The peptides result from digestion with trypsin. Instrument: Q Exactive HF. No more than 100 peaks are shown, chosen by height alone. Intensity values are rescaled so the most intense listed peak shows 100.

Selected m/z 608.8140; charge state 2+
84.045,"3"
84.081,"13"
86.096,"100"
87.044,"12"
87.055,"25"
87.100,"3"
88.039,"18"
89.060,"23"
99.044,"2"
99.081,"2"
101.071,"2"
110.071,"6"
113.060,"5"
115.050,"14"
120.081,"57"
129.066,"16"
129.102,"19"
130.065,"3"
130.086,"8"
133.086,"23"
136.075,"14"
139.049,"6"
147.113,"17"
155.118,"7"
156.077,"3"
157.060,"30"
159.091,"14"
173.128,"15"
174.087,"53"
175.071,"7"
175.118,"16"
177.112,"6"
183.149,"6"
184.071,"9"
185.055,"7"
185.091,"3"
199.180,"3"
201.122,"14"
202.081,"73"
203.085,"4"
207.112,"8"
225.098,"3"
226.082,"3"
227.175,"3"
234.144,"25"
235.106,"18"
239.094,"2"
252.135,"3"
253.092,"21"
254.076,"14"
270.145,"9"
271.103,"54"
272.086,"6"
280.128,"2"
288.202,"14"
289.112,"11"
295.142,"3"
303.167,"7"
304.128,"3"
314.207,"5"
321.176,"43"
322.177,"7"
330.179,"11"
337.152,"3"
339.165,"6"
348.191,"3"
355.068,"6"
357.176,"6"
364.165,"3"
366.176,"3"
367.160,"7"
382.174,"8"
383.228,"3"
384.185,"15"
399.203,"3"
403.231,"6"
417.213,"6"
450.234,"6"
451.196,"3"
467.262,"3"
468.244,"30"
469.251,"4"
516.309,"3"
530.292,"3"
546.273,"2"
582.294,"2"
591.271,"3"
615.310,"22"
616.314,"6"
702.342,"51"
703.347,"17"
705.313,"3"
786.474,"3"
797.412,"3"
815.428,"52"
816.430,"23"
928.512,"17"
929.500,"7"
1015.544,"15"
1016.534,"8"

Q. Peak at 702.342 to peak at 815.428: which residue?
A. The residue matching the gap of 113.086 is leucine or isoleucine (L/I), residue mass 113.084.

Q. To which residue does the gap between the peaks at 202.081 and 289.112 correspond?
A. The match is serine (S): gap 87.031, residue mass 87.032.

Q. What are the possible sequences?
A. NSSILSFFSSK (0.99)

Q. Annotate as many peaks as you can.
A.
imm. L/I	86.096
b(2)	202.081
imm. F	120.081
b(3)-H2O	271.103
a(2)	174.087
y(7)	815.428
y(6)	702.342
y(3)	321.176
int(SS-H2O)	157.060
y(4)	468.244
a(1)	87.055
y(2)	234.144
y(7) iso1	816.430
y(5)	615.310
y(1)-H2O	129.102
int(SF)	235.106
y(1)	147.113
y(6) iso1	703.347
y(8)	928.512
int(SI-CO)	173.128
y(9)	1015.544
b(4)-H2O	384.185
int(SI)	201.122
imm. K-NH3	84.081
int(LSF-H2O)	330.179
b(3)	289.112
b(2)-H2O	184.071
y(1)-NH3	130.086
int(SFF)	382.174
int(SF-CO)	207.112
y(3) iso1	322.177
int(SS)	175.071
b(2)-NH3	185.055
y(3)-H2O	303.167
y(4)-H2O	450.234
y(5) iso1	616.314
b(3)-NH3	272.086
int(SIL)	314.207
b(2) iso1	203.085
y(4) iso1	469.251
int(SFF-H2O)	364.165
int(IL)	227.175
y(7)-H2O	797.412
int(IL-CO)	199.180
int(FF)	295.142
int(LSF)	348.191
imm. L/I iso1	87.100

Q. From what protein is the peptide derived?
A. BEM1-interacting protein 1 (BOI1, P38041), residues 588 to 598.